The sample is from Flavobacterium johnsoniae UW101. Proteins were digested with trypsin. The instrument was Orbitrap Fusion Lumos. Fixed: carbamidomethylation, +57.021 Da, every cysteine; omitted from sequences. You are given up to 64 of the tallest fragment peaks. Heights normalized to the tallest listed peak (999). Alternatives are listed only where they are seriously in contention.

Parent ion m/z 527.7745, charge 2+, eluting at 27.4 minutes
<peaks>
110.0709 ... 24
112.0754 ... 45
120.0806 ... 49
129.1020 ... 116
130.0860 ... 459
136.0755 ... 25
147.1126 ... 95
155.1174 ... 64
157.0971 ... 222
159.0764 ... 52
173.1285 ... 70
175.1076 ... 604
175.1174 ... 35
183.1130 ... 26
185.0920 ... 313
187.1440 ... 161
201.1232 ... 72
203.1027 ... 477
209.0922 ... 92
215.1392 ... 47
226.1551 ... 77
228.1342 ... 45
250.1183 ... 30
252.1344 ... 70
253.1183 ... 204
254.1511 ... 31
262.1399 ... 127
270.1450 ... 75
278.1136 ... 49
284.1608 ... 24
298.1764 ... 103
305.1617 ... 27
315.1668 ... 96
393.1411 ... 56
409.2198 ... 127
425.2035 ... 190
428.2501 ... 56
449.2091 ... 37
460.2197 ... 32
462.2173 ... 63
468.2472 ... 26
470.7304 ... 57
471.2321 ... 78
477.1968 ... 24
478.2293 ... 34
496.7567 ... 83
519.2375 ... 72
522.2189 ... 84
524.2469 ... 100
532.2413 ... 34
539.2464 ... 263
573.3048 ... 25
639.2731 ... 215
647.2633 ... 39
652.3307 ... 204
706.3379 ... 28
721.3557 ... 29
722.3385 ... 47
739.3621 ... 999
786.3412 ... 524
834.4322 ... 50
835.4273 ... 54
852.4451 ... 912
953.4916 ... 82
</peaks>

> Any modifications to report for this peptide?
No, none to report.

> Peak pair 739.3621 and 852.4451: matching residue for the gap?
The spacing comes out at 113.0830. That corresponds to leucine or isoleucine (L/I), residue mass 113.0841.

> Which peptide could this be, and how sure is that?
1. TTLSLNYDK, 99%

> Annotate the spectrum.
y1-H2O+ 129.1020, y1-NH3+ 130.0860, imm(Y) 136.0755, y1+ 147.1126, int LS-CO 173.1285, a2+ 175.1076, int LS-H2O 183.1130, b2-H2O+ 185.0920, int TL-CO 187.1440, int LS 201.1232, b2+ 203.1027, int TL 215.1392, int LN 228.1342, int NY-CO 250.1183, y2+ 262.1399, int NY 278.1136, b3-H2O+ 298.1764, int SLN 315.1668, int NYD 393.1411, y3+ 425.2035, int LSLN 428.2501, y8-H2O++ 468.2472, int SLNY 478.2293, y4-NH3+ 522.2189, y4+ 539.2464, y5+ 652.3307, y6-H2O+ 721.3557, y6-NH3+ 722.3385, y6+ 739.3621, y7-H2O+ 834.4322, y7-NH3+ 835.4273, y7+ 852.4451, y8+ 953.4916

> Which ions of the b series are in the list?
b2.

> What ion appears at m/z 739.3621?
That's y6+ at m/z 739.3621, in other words the last 6 residues (SLNYDK), charge 1+.

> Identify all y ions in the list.
y1, y2, y3, y4, y5, y6, y7 and y8.

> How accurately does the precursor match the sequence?
m/z calculated: 527.7744. Resulting error: +0.2 ppm.